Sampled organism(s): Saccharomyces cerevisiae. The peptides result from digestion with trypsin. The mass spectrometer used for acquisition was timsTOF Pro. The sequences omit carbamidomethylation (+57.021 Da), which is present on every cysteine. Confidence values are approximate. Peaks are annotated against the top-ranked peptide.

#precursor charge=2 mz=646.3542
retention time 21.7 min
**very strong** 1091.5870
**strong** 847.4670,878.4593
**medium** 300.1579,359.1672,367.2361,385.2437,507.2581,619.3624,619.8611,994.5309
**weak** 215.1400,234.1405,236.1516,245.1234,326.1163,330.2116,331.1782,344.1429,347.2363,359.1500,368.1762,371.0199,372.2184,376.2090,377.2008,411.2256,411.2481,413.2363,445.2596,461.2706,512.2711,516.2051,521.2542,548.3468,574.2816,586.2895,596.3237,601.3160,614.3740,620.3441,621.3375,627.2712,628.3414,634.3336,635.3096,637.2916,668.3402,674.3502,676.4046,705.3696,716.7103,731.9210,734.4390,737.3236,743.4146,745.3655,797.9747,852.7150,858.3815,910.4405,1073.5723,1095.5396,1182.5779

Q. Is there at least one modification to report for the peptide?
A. No modifications to list.

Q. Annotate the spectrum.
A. 234.1405 [y2]; 507.2581 [y4]; 620.3441 [y5]; 847.4670 [y7]; 994.5309 [y8]; 1091.5870 [y9]; 1073.5723 [y9-18]; 359.1672 [PFN internal]; 745.3655 [PFNIIC internal]

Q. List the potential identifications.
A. TVPFNIICLSK (confidence 99%)

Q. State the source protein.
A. N-acetylglucosaminyl-phosphatidylinositol de-N-acetylase (GPI12, P23797), residues 85 to 95.

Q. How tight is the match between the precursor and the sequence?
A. Theory gives m/z 646.3576; the error is then -5.2 ppm.